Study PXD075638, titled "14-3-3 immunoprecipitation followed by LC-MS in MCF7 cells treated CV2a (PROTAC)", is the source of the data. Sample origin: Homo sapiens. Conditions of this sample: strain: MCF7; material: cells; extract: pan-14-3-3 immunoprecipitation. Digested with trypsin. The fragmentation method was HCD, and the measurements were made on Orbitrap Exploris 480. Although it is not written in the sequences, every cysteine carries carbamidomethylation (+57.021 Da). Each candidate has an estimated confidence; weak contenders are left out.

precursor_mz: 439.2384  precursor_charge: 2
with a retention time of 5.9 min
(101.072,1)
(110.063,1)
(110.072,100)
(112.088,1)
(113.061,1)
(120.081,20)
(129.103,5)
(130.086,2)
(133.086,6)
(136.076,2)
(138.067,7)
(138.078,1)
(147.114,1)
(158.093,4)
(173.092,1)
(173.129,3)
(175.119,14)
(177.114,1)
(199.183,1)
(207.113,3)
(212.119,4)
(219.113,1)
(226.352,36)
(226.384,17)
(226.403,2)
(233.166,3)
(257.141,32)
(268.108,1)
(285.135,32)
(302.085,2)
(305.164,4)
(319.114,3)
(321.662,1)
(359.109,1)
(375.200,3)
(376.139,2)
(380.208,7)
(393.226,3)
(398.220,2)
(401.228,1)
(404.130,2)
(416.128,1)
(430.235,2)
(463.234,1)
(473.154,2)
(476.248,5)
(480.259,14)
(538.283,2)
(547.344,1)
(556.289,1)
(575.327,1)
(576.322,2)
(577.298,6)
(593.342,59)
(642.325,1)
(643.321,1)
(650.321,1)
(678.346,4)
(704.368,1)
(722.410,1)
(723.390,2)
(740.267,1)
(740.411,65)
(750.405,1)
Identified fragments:
y1	175.119
y3	393.226
y4	480.259
y5	593.342
y6	740.411
b2	285.135
b3	398.220
b5	556.289
y1-NH3	158.093
y2-NH3	305.164
y4-NH3	463.234
y5-H2O	575.327
y5-NH3	576.322
y6-NH3	723.390
b3-H2O	380.208
b5-H2O	538.283
a2	257.141
p-H2O 2+	430.235
int AF	219.113
imm H	110.072
imm R-NH3	112.088
imm F	120.081
Top candidate: HFLSAFR - almost certain, 99%
Bond coverage: 6 of 6
Taxon: Homo sapiens
Residues whose order the peaks leave open: none